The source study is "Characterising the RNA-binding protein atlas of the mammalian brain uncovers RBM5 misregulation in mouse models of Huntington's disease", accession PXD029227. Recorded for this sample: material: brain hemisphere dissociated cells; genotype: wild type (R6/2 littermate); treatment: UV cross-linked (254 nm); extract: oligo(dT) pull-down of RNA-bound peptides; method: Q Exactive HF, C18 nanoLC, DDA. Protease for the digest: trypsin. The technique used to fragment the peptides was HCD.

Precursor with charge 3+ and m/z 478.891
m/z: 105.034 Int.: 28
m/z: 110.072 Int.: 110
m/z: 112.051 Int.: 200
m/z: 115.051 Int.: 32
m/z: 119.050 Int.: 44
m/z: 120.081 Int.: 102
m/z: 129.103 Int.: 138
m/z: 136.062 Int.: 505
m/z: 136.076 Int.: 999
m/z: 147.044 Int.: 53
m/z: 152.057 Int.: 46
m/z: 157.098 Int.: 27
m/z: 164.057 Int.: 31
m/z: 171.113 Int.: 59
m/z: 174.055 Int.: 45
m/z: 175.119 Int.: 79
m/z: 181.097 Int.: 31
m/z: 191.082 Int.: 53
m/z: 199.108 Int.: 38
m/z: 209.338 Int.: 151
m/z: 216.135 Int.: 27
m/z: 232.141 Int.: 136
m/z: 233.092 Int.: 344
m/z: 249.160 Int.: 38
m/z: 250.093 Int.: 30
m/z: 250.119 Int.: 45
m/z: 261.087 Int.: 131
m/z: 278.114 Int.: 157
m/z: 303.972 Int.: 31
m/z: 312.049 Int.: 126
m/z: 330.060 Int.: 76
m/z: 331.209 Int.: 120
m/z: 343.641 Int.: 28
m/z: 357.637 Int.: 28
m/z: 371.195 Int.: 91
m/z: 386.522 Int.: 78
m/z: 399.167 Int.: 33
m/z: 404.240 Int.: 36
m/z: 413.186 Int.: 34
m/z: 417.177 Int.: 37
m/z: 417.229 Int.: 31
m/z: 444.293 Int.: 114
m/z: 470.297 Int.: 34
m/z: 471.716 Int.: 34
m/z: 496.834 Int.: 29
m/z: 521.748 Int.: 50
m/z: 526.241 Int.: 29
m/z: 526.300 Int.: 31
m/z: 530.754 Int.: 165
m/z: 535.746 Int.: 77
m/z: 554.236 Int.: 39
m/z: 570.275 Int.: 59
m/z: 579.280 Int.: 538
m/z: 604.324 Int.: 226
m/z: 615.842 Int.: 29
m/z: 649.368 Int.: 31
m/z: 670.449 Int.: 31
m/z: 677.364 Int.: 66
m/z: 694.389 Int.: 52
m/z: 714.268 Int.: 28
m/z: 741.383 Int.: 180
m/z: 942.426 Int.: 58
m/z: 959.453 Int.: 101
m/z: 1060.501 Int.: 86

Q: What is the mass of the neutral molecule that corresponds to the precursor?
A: 1433.651 Da; that is (m/z − 1.00728) times 3.

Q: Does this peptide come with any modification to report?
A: Yes. On the peptide: dioxidation on W5 and carbamidomethylation on C7.

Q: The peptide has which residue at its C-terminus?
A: R = arginine.

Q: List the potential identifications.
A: YNPTW[Dioxidation]HC[Carbamidomethyl]IVGR (prob. 90%)

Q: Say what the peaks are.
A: 110.072: Imm-H, 129.103: VG-CO internal, 136.076: Imm-Y, 157.098: VG internal, 171.113: PT-CO internal, 175.119: y1, 181.097: PT-H2O internal, 199.108: PT internal, 232.141: y2, 250.119: a2, 261.087: b2-NH3, 278.114: b2, 331.209: y3, 371.195: y6 2+, 386.522: y9 3+, 399.167: PTW[Dioxidation]-H2O internal, 417.177: PTW[Dioxidation] internal, 444.293: y4, 471.716: y7-NH3 2+, 521.748: y8-H2O 2+, 530.754: y8 2+, 554.236: PTW[Dioxidation]H internal, 570.275: y9-H2O 2+, 579.280: y9 2+, 604.324: y5, 714.268: PTW[Dioxidation]HC[Carbamidomethyl] internal, 741.383: y6, 942.426: y7-NH3, 959.453: y7, 1060.501: y8